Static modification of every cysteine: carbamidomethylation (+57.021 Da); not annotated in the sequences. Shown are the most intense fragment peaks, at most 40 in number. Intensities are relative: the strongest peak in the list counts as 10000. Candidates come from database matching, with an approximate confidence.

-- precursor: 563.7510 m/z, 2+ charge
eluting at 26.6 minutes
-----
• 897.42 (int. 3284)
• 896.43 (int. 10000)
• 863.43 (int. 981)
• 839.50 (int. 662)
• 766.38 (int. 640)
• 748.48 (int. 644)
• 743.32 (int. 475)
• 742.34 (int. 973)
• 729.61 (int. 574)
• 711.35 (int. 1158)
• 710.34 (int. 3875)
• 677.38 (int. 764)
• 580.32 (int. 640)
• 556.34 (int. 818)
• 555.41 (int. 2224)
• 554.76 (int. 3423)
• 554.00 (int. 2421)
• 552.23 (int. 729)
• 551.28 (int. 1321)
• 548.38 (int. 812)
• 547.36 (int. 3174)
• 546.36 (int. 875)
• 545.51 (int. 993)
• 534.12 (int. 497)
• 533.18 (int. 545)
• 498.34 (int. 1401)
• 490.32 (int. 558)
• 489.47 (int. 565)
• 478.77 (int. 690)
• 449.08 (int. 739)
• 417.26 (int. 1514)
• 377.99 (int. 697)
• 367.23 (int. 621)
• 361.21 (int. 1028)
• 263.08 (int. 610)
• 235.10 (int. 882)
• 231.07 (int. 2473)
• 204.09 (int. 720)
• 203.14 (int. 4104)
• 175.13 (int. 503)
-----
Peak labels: y1 (175.13), a2 (203.14), b2 (231.07), y2 (361.21), b4 (417.26), y8^2 (498.34), y4 (547.36), y4 iso1 (548.38), prec-18^2 (554.76), b5 (580.32), y5 (710.34), y5 iso1 (711.35), b7 (766.38), y6 (839.50), y7 (896.43), y7 iso1 (897.42)
Sequences that fit: {"MVGEYGEWR": "very strong, 99%"}
Chemical formula: C50H71N13O15S
Precursor error: -3.4 ppm
Explained intensity: 65%
Bonds covered: 7 of 8
Taxon: Trypanosoma brucei
Order taken from the database: G6-E7

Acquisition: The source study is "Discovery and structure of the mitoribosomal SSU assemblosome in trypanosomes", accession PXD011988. The sample comes from Trypanosoma brucei brucei TREU927. Sample details: strain: TREU927; material: affinity-purified mitoribosomal small subunit assembly intermediate. Proteins were subjected to digestion with trypsin. Measured on LTQ Orbitrap Elite. Fragment masses are of low resolution, good to about 0.5 m/z.